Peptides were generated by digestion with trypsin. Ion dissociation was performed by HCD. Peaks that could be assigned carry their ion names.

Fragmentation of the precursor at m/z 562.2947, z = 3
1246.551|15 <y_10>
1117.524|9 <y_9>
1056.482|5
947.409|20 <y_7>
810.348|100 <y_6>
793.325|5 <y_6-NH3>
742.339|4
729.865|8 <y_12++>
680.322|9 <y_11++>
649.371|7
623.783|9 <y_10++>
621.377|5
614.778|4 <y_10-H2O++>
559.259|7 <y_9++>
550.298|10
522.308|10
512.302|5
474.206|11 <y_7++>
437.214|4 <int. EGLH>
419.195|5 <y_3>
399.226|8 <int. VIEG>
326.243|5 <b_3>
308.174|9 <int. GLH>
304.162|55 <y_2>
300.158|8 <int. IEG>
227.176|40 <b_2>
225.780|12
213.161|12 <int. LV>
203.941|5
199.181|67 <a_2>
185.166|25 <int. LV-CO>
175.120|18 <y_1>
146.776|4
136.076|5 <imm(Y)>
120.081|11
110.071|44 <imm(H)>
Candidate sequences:
- ILVIEGLHPMYDER | 85%
- ILVIEGLHPM(ox)FDER | 5%
Mods: none | Intensity explained: 87% | Bond coverage: 9 of 13 | Neutral mass: 1683.862 Da | Stretches of unproven order: G6-L7, P9-Y11